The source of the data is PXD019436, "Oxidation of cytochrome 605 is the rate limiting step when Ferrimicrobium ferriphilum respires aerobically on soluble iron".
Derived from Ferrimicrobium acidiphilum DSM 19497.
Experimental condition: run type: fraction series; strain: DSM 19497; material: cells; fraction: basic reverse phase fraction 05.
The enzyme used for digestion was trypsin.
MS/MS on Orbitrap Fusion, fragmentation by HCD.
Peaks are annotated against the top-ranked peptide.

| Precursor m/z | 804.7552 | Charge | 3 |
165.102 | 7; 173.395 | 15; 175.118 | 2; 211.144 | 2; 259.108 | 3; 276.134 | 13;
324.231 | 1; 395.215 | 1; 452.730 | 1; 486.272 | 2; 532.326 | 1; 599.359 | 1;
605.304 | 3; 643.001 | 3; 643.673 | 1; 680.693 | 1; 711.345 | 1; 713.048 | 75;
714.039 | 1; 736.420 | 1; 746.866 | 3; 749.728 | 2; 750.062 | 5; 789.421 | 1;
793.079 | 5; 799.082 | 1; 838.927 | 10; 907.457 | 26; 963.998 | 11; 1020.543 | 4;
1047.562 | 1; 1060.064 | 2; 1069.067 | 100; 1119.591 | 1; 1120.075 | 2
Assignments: y1 +R (175.118) | y6 (789.421) | y6++ (395.215) | y7++ +D (452.730) | y12++ (711.345) | y13++ +A (746.866) | y15++ +AL (838.927) | y16++ +H (907.457) | y17++ +I (963.998) | y18++ +L (1020.543) | y18+++ (680.693) | y19++ +P (1069.067) | y19+++ (713.048) | b2 +FQ (276.134) | b4 +PL (486.272) | b5 +I (599.359) | b6 +H (736.420) | y19-H2O++ (1060.064) | b2-NH3 (259.108) | precursor-NH3+++ (799.082) | internal PL (211.144) | internal PLI (324.231) | internal PLIHA (532.326)
What it could be:
* FQPLIHALATLSSEDRETLDR - secure, 99%
Theoretical neutral mass: 2411.2445 Da; Mass error: -0.3 ppm; Explained intensity: 85%; Bond coverage: 10 of 20; Protein: MarR family protein (FEAC_01710, A0A0D8FYL0); Measured neutral mass: 2411.244 Da; Residues the ladder does not order: F1-Q2, A7-L8, T10-E14, R16-D20